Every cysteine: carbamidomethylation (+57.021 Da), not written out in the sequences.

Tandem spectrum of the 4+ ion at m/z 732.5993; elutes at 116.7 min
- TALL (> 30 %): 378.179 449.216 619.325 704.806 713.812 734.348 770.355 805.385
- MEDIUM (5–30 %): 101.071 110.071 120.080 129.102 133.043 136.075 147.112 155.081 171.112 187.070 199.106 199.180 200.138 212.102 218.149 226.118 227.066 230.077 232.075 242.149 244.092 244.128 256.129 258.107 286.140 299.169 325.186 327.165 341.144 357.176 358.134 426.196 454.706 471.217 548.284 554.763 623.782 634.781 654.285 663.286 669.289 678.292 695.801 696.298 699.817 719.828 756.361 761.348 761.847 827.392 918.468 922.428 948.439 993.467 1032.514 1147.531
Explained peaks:
147.112	y1 +K
218.149	y2 +A
378.179	y3 +C
449.216	y4 +A
548.284	y5 +V
619.325	y6 +A
734.348	y7 +D
805.385	y8 +A
918.468	y9 +I
1032.514	y10 +N
1147.531	y11 +D
199.106	b2 +TP
256.129	b3 +G
327.165	b4 +A
454.706	b9^2
554.763	b11^2 +LS
634.781	b12^2 +C
678.292	b13^2 +S
713.812	b14^2 +A
770.355	b15^2 +L
948.439	b18^2 +LQD
129.102	y1-H2O
200.138	y2-H2O
669.289	b13-H2O^2
704.806	b14-H2O^2
761.348	b15-H2O^2
761.847	b15-NH3^2
171.112	a2
299.169	a4
155.081	internal PG
187.070	internal AD
226.118	internal PGA
230.077	internal DN
232.075	internal AC
242.149	internal LQ
244.092	internal QD
258.107	internal ADA
286.140	internal DAV
325.186	internal PGAV
357.176	internal LQD
358.134	internal QDN
471.217	internal LQDN
101.071	imm(Q)
110.071	imm(H)
133.043	imm(C(cam))
Putative peptide: TPGAVNACHLSCSALLQDNIADAVACAK
Confidence: firm
Also possible: -
Theoretical neutral mass: 2926.3735 Da; Explained intensity: 83%; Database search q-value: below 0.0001; Source protein: Lysozyme C (LYZ, P61626); Protein's organism: Homo sapiens; Observed mass: 2926.368 Da; Order not fixed by the main ion series: T1-P2, V5-H9, L10-S11, L16-Q17

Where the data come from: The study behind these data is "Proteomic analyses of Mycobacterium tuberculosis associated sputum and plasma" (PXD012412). The study's record names Mycobacterium tuberculosis and Homo sapiens. Conditions of this sample: extract: FASP tryptic digest. The digestion used trypsin. Instrument: Q Exactive, HCD.